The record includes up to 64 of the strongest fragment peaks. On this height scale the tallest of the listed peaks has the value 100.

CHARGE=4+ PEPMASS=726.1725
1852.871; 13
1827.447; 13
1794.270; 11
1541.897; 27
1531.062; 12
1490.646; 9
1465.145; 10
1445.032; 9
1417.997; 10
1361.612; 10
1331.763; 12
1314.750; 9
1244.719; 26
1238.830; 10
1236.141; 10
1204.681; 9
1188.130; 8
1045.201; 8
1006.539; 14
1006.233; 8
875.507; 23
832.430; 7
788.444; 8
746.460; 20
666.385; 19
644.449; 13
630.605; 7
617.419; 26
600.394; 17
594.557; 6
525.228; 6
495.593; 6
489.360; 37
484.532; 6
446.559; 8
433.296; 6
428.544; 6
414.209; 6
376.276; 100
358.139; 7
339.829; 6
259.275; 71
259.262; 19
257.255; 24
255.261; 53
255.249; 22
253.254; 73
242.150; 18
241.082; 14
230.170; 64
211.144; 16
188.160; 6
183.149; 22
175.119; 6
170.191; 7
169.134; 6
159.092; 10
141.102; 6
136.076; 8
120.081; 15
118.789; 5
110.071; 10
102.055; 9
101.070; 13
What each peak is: 101.07 = imm. Q, 102.06 = imm. E, 230.17 = intact tag, 376.28 = y1, 489.36 = y2, 600.39 = y3-NH3, 617.42 = y3, 644.45 = b2, 666.39 = b9^2, 746.46 = y4, 875.51 = y5, 1006.54 = y6, 1244.72 = b8, 1314.75 = b9-NH3, 1331.76 = b9, 1541.90 = b11
Peptide candidates:
- [TMT6plex]-GK[TMT6plex]PSSIESSPIILQMEEQIK[TMT6plex] (high)
Modified residues: a TMT 6/10/11-plex tag on the N-terminus, a TMT 6/10/11-plex tag on K2 and a TMT 6/10/11-plex tag on K20
Formula: C120[13C]12H224N27[15N]3O39S
Precursor error: +3.7 ppm
Share of listed intensity explained: 40%
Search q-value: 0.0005
Observed mass: 2900.661 Da

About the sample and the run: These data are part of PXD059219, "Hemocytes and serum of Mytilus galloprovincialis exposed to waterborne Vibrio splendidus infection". The biological material was derived from Mytilus galloprovincialis. Conditions of this sample: run type: fraction series; material: hemocytes; tmt mix: 5 control and 5 Vibrio splendidus infected pools; fraction: high pH fraction 6. Protein digestion was performed with trypsin. The measurements were made on LTQ Orbitrap Elite.